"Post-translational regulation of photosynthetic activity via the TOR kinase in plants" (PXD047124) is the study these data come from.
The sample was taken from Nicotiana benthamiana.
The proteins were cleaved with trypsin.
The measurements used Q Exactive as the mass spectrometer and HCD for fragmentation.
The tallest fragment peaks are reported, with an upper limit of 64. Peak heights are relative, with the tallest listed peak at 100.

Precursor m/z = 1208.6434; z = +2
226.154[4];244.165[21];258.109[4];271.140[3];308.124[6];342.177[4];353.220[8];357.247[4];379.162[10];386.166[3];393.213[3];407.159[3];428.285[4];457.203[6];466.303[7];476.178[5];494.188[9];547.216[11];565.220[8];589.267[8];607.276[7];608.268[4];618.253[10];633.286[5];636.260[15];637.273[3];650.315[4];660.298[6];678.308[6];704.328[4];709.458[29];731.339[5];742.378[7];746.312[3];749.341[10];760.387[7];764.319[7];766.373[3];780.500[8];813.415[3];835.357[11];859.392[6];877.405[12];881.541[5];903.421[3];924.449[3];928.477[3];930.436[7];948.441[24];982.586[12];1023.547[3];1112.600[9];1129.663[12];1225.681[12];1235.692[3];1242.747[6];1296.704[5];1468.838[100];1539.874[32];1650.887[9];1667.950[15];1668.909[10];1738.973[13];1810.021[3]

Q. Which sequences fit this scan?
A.
1) ISGYADAAQAPELFTTAPALAIPK 0.99

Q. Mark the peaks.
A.
226.154 → y2-H2O
244.165 → y2
258.109 → internal ADA
271.140 → internal AAQ
308.124 → internal SGY
342.177 → internal AAQA
353.220 → internal APAL
357.247 → y3
379.162 → internal SGYA
386.166 → internal DAAQ
407.159 → internal GYAD
428.285 → y4
466.303 → internal PALAI
589.267 → b6-H2O
607.276 → b6
650.315 → a7
660.298 → b7-H2O
678.308 → b7
709.458 → y7
731.339 → b8-H2O
749.341 → b8
780.500 → y8
859.392 → b9-H2O
877.405 → b9
881.541 → y9
930.436 → b10-H2O
948.441 → b10
982.586 → y10
1129.663 → y11
1242.747 → y12
1468.838 → y14
1539.874 → y15
1650.887 → y16-NH3
1667.950 → y16
1738.973 → y17
1810.021 → y18

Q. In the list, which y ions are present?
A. y2, y3, y4, y7, y8, y9, y10, y11, y12, y14, y15, y16, y17 and y18.

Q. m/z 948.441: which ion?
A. m/z 948.441 is labelled b10, which refers to the first 10 residues (ISGYADAAQA), charge 1+.